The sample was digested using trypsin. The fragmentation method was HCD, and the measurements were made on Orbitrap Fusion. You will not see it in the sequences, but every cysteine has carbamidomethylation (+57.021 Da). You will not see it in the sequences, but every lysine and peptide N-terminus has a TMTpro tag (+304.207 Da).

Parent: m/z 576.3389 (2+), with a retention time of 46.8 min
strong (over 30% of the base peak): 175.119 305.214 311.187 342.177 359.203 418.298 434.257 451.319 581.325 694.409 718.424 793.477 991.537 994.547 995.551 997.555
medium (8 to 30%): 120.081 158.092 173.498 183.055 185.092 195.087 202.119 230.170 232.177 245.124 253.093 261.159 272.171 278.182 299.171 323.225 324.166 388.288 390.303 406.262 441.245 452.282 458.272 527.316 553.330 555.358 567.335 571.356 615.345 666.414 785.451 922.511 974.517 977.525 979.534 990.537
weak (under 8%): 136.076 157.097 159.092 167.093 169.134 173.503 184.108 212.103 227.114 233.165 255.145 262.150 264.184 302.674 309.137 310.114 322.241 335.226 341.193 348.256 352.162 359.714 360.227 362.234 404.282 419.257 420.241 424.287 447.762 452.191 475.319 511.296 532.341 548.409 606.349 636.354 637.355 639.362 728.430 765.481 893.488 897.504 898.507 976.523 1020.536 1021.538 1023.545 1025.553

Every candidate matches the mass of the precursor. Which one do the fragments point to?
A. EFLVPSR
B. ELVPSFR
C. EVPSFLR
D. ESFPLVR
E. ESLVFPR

Chosen: A (EFLVPSR). Matched b and y ion counts: 11 for A, 4 for B, 4 for C, 4 for D and 5 for E.

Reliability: secure, 99%
Fragment ions: 175.119 -> y1, 262.150 -> y2, 359.203 -> y3, 458.272 -> y4, 571.356 -> y5, 718.424 -> y6, 359.714 -> y6++, 434.257 -> b1, 581.325 -> b2, 694.409 -> b3, 793.477 -> b4, 158.092 -> y1-NH3, 245.124 -> y2-NH3, 341.193 -> y3-H2O, 342.177 -> y3-NH3, 441.245 -> y4-NH3, 406.262 -> a1, 553.330 -> a2, 666.414 -> a3, 765.481 -> a4, 567.335 -> parent-H2O++, 360.227 -> internal-FLV, 120.081 -> imm. F, 305.214 -> tag ion